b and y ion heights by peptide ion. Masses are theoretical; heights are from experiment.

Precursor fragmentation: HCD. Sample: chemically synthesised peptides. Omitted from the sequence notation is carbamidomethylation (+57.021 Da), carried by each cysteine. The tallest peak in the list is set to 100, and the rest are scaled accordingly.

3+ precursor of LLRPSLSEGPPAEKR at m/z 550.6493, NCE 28
175.119;13[y1]  227.175;2[b2]  300.677;6[y5^2+]  303.214;15[y2]  340.726;4[b6^2+]  349.203;92[y6^2+]  377.714;68[y7^2+]  383.277;8[b3]  384.242;9[b7^2+]  432.257;3[y3]
442.235;13[y8^2+]  448.764;11[b8^2+]  477.274;26[b9^2+]  485.751;9[y9^2+]  503.294;9[y4]  525.801;8[b10^2+]  542.293;9[y10^2+]  567.361;7[b5]  574.327;4[b11^2+]  600.346;100[y5]
609.846;3[b12^2+]  634.336;8[y12^2+]  674.367;5[b13^2+]  680.445;24[b6]  697.399;41[y6]  712.386;8[y13^2+]  754.421;31[y7]  767.477;16[b7]  883.463;7[y8]  896.520;37[b8]
953.541;71[b9]  970.495;3[y9]

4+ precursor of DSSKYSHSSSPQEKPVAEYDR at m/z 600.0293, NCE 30
175.119;20[y1]  203.066;10[b2]  403.177;21[b7^2+]  425.209;73[y7^2+]  444.558;14[y11^3+]  446.693;21[b8^2+]  490.209;9[b9^2+]  533.725;21[b10^2+]  549.253;10[b15^3+]  577.276;13[y15^3+]
646.281;20[b12^2+]  653.289;37[y5]  660.641;26[y17^3+]  666.333;47[y11^2+]  703.324;14[b19^3+]  703.340;14[y18^3+]  709.849;18[y12^2+]  710.802;34[b13^2+]  732.350;30[y19^3+]  752.357;18[y6]
753.365;34[y13^2+]  774.850;21[b14^2+]  796.881;46[y14^2+]  849.410;100[y7]  1066.444;11[b10]

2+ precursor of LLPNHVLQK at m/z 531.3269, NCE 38
147.113;87[y1]  227.175;25[b2]  275.171;25[y2]  312.695;8[y5^2+]  369.716;17[y6^2+]  388.255;47[y3]  418.243;84[y7^2+]  624.383;65[y5]  738.426;39[y6]  835.478;100[y7]

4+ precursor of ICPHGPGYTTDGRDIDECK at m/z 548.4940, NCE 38
147.113;44[y1]  254.620;6[b4^2+]  274.122;29[b2]  283.131;2[b5^2+]  307.143;100[y2]  436.186;26[y3]  437.194;3[y11^3+]  496.727;63[y8^2+]  508.234;3[b4]  551.213;16[y4]
554.240;7[y9^2+]  565.255;6[b5]  604.764;15[y10^2+]  607.600;31[y16^3+]  639.951;2[y17^3+]  655.288;24[y11^2+]  664.297;10[y5]  693.295;28[y18^3+]  719.329;5[b7]  736.820;5[y12^2+]
765.330;14[y13^2+]  779.324;8[y6]  813.857;33[y14^2+]  842.368;42[y15^2+]  882.393;7[b8]  910.897;9[y16^2+]  992.447;18[y8]  1107.474;10[y9]  1208.521;9[y10]  1309.569;12[y11]
1529.654;3[y13]

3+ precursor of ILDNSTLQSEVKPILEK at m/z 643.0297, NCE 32
147.113;46[y1]  227.175;55[b2]  276.155;18[y2]  342.202;12[b3]  389.239;18[y3]  456.245;11[b4]  599.376;71[y5]  642.382;16[y11^2+]  692.906;13[y12^2+]  727.471;23[y6]
736.422;30[y13^2+]  793.443;34[y14^2+]  826.540;19[y7]  850.957;100[y15^2+]  907.499;48[y16^2+]  955.582;17[y8]  1042.614;50[y9]  1170.673;23[y10]  1283.757;13[y11]

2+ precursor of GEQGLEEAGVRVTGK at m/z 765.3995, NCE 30
147.113;7[y1]  187.071;28[b2]  204.134;17[y2]  305.182;18[y3]  315.130;18[b3]  372.151;25[b4]  404.250;7[y4]  458.764;1[y9^2+]  485.235;18[b5]  523.285;4[y10^2+]
560.352;25[y5]  563.778;1[b11^2+]  579.828;8[y11^2+]  608.338;28[y12^2+]  614.278;12[b6]  659.420;9[y6]  672.367;68[y13^2+]  716.441;54[y7]  736.889;6[y14^2+]  743.321;9[b7]
787.478;64[y8]  814.358;8[b8]  871.379;3[b9]  916.521;70[y9]  970.448;5[b10]  1045.564;100[y10]  1126.549;9[b11]  1158.648;18[y11]  1215.669;52[y12]  1225.617;10[b12]
1326.665;14[b13]  1343.728;4[y13]  1383.686;3[b14]

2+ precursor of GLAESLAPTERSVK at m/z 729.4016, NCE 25
147.113;7[y1]  171.113;7[b2]  242.150;12[b3]  333.213;3[y3]  371.193;7[b4]  408.732;1[y7^2+]  444.251;1[y8^2+]  458.225;8[b5]  489.314;5[y4]  544.309;14[y10^2+]
571.309;9[b6]  608.830;14[y11^2+]  618.357;1[y5]  642.346;16[b7]  644.349;25[y12^2+]  656.349;1[b13^2+]  700.891;3[y13^2+]  719.405;1[y6]  816.457;100[y7]  887.495;51[y8]
1000.579;16[y9]  1087.611;22[y10]  1125.590;1[b11]  1216.653;7[y11]  1287.690;4[y12]  1311.690;9[b13]

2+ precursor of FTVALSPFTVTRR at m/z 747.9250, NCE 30
175.119;100[y1]  249.123;40[b2]  348.192;37[b3]  419.229;62[b4]  438.756;45[y7^2+]  482.272;36[y8^2+]  532.313;11[b5]  538.814;21[y9^2+]  574.333;25[y10^2+]  623.867;48[y11^2+]
674.391;39[y12^2+]  876.505;76[y7]  963.537;72[y8]  1076.621;30[y9]  1147.658;19[y10]  1320.731;22[b12]

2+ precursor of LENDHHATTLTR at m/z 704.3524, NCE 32
175.119;23[y1]  243.134;17[b2]  276.167;8[y2]  389.251;5[y3]  400.225;23[y7^2+]  468.754;52[y8^2+]  472.204;10[b4]  490.298;8[y4]  526.268;8[y9^2+]  583.289;34[y10^2+]
591.346;30[y5]  609.263;25[b5]  647.810;21[y11^2+]  662.383;84[y6]  746.322;18[b6]  799.442;100[y7]  817.359;12[b7]  918.406;5[b8]  936.501;20[y8]  1051.528;8[y9]
1165.571;13[y10]

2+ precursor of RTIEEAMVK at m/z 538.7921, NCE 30
147.113;57[y1]  246.181;31[y2]  315.166;1[b5^2+]  350.685;9[b6^2+]  371.240;1[b3]  377.222;5[y3]  416.205;1[b7^2+]  448.259;11[y4]  500.283;8[b4]  577.301;1[y5]
629.325;25[b5]  700.362;59[b6]  831.403;100[b7]  920.476;1[y8]  930.471;51[b8]

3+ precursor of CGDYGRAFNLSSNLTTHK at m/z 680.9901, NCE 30
147.113;15[y1]  218.059;31[b2]  284.172;37[y2]  333.086;59[b3]  355.140;2[b6^2+]  357.201;2[y6^2+]  385.219;24[y3]  390.658;10[b7^2+]  400.717;8[y7^2+]  444.233;11[y8^2+]
464.193;14[b8^2+]  486.267;37[y4]  496.150;2[b4]  500.775;8[y9^2+]  521.214;82[b9^2+]  553.171;2[b5]  577.756;20[b10^2+]  599.351;17[y5]  621.272;9[b11^2+]  713.394;25[y6]
744.900;2[y13^2+]  773.410;37[y14^2+]  778.352;3[b14^2+]  780.309;12[b7]  800.426;63[y7]  854.942;41[y15^2+]  887.458;100[y8]  912.455;32[y16^2+]  927.378;26[b8]  940.966;38[y17^2+]
1000.542;17[y9]  1041.421;55[b9]  1114.585;11[y10]  1154.505;11[b10]  1241.537;3[b11]

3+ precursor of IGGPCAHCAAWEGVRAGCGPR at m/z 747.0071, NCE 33
171.113;4[b2]  175.119;23[y1]  228.134;12[b3]  272.172;3[y2]  329.193;3[y3]  465.240;32[y9^2+]  529.762;4[y10^2+]  546.245;3[y5]  556.255;4[b6]  617.282;16[y6]
622.801;8[y11^2+]  693.314;12[b7]  693.838;27[y13^2+]  773.854;76[y14^2+]  842.383;100[y15^2+]  853.344;4[b8]  877.902;55[y16^2+]  957.917;25[y17^2+]  1006.443;9[y18^2+]  1034.954;4[y19^2+]
1063.465;15[y20^2+]